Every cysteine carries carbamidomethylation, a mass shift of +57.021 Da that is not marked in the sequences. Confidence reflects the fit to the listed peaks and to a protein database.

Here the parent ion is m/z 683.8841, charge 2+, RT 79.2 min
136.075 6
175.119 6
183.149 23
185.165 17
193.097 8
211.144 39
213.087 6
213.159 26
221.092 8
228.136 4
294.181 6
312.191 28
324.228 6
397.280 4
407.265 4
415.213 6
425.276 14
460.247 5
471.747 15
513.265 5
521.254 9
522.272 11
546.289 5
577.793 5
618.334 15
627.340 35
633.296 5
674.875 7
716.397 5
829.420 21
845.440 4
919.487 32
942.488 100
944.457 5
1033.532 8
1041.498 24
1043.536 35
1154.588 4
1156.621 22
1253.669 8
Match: IPLTPEEVEALR
Confidence in the match: 99%
PTMs: none
Chemical formula: C61H103N15O20
Calculated mass: 1365.7504 Da
Precursor mass error: +2.4 ppm
Explained intensity: 66%
Bond coverage: 7 of 11
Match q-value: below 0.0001
Precursor neutral mass: 1365.754 Da
Matched peaks:
- 175.12: y1+
- 716.40: y6+
- 845.44: y7+
- 942.49: y8+
- 471.75: y8++
- 1043.54: y9+
- 522.27: y9++
- 1156.62: y10+
- 1253.67: y11+
- 627.34: y11++
- 211.14: b2+
- 324.23: b3+
- 425.28: b4+
- 513.27: y9-H2O++
- 618.33: y11-H2O++
- 407.27: b4-H2O+
- 183.15: a2+
- 397.28: a4+
- 674.88: p-H2O++
- 294.18: internal-PLT-H2O
- 312.19: internal-PLT

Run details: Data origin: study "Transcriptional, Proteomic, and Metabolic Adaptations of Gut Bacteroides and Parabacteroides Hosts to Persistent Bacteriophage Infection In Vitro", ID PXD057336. Cleaved with trypsin. Instrument: Orbitrap Exploris 480, HCD.